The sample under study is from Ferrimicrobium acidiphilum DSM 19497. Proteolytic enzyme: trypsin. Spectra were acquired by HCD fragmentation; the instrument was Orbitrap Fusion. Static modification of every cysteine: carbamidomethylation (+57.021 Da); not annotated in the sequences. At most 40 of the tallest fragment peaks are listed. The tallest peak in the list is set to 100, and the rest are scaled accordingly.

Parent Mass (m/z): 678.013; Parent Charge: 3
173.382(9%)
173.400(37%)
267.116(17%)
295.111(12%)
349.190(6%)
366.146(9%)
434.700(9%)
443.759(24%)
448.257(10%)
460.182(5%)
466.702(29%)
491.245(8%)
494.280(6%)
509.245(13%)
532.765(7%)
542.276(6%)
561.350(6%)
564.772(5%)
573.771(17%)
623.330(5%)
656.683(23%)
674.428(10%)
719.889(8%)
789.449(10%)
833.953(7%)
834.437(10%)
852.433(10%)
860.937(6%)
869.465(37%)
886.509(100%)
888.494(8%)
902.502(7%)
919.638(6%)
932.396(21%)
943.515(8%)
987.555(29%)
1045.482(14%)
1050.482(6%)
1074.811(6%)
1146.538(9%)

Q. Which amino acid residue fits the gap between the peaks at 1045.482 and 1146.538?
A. gap=101.056; residue=threonine (T); residue mass=101.048

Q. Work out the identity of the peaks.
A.
267.116,a2
295.111,b2
349.190,y3
366.146,b3
443.759,y8^2
448.257,y4
466.702,b8^2
494.280,y9^2
561.350,y5
564.772,b10-H2O^2
573.771,b10^2
656.683,precursor-CH4SO^3
674.428,y6
719.889,y13^2
789.449,y7
833.953,y15^2
869.465,y16^2
886.509,y8
932.396,b8
987.555,y9
1045.482,b9
1146.538,b10

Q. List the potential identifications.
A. M[Oxidation]FAVEHSNITPDIIVMAK - 0.99

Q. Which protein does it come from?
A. (S)-3-amino-2-methylpropionate transaminase (davT1, A0A0D8FYL7), residues 244 to 261.

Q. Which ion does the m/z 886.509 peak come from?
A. Peak at m/z 886.509, assigned y8: the last 8 residues (PDIIVMAK), charge 1+.

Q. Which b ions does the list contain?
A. b2, b3, b8, b9 and b10.